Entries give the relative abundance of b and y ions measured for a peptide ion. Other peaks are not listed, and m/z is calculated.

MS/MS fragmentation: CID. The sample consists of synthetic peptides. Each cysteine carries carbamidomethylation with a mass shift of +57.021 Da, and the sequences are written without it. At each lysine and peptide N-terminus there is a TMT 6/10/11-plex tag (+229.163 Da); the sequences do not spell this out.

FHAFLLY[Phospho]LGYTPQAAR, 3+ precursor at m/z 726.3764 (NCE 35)
246.156/10 = y2;
257.652/10 = b2 2+;
293.171/40 = b3 2+;
317.193/30 = y3;
366.705/100 = b4 2+;
377.239/60 = b1;
423.247/220 = b5 2+;
432.222/10 = y8 2+;
445.252/20 = y4;
479.789/190 = b6 2+;
488.764/10 = y9 2+;
514.298/50 = b2;
542.305/480 = y5;
585.335/80 = b3;
601.304/999 = b7 2+;
610.279/30 = y10 2+;
643.352/360 = y6;
657.846/480 = b8 2+;
666.821/70 = y11 2+;
686.357/909 = b9 2+;
732.403/50 = b4;
767.888/250 = b10 2+;
796.897/130 = y13 2+;
806.416/280 = y7;
818.412/280 = b11 2+;
832.416/10 = y14 2+;
845.487/190 = b5;
863.437/689 = y8;
866.939/60 = b12 2+;
900.945/40 = y15 2+;
930.968/20 = b13 2+;
958.571/80 = b6;
966.487/100 = b14 2+;
976.521/240 = y9;
1002.005/50 = b15 2+;
1201.601/40 = b7;
1219.551/80 = y10;
1314.685/10 = b8;
1332.635/20 = y11

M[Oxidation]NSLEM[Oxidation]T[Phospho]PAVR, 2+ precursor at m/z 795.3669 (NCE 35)
274.187/10 = y2;
377.206/20 = b1;
442.277/999 = y4;
491.249/10 = b2;
578.281/20 = b3;
623.291/10 = y5;
691.365/40 = b4;
770.327/40 = y6;
820.407/60 = b5;
967.443/20 = b6;
1099.485/10 = y9;
1148.457/20 = b7;
1213.528/10 = y10;
1316.547/20 = b9;
1415.615/80 = b10

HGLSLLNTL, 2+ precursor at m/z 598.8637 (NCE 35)
233.150/50 = y2;
312.687/20 = b4 2+;
347.193/70 = y3;
367.229/60 = b1;
369.229/90 = b5 2+;
424.251/20 = b2;
425.771/200 = b6 2+;
460.277/70 = y4;
482.793/989 = b7 2+;
533.316/999 = b8 2+;
537.335/120 = b3;
573.361/40 = y5;
624.367/100 = b4;
660.393/30 = y6;
737.451/290 = b5;
830.498/30 = y8;
850.535/639 = b6;
964.578/150 = b7